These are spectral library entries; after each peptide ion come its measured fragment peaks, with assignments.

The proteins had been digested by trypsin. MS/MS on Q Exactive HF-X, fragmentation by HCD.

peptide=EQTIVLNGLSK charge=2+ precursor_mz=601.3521
101.07, Intensität 6 [imm Q]; 102.06, Intensität 15 [a1]; 110.07, Intensität 8; 120.08, Intensität 15; 129.07, Intensität 30;
129.10, Intensität 17 [y1-H2O]; 130.09, Intensität 11 [y1-NH3]; 136.08, Intensität 21; 143.12, Intensität 12; 147.08, Intensität 14;
147.11, Intensität 13 [y1]; 169.14, Intensität 11; 175.12, Intensität 9; 185.09, Intensität 7; 187.15, Intensität 23 [int TI-CO];
197.13, Intensität 5 [int TI-H2O]; 199.18, Intensität 30; 203.11, Intensität 6; 212.11, Intensität 9; 215.14, Intensität 15 [int TI];
223.07, Intensität 8; 227.18, Intensität 21; 232.14, Intensität 7; 233.13, Intensität 8; 234.15, Intensität 17 [y2];
235.11, Intensität 7; 240.10, Intensität 48 [b2-H2O]; 241.08, Intensität 12 [b2-NH3]; 243.14, Intensität 6; 244.10, Intensität 5;
258.11, Intensität 23 [b2]; 285.16, Intensität 9 [int LNG]; 313.16, Intensität 8; 323.14, Intensität 24; 324.12, Intensität 6;
341.15, Intensität 50 [b3-H2O]; 356.22, Intensität 9; 359.16, Intensität 8 [b3]; 391.20, Intensität 10; 404.26, Intensität 15 [y4];
408.23, Intensität 33; 409.22, Intensität 9; 426.24, Intensität 14; 436.22, Intensität 16; 443.18, Intensität 10;
454.24, Intensität 19 [b4-H2O]; 474.25, Intensität 5; 478.77, Intensität 5; 518.30, Intensität 30 [y5]; 551.29, Intensität 11;
583.14, Intensität 6; 604.32, Intensität 8; 631.39, Intensität 66 [y6]; 646.37, Intensität 6; 653.32, Intensität 14;
670.36, Intensität 7; 674.36, Intensität 19; 730.46, Intensität 100 [y7]; 733.35, Intensität 15; 843.54, Intensität 28 [y8];
846.44, Intensität 14; 944.59, Intensität 49 [y9]; 975.48, Intensität 24; 1036.43, Intensität 18
Match probability: 99%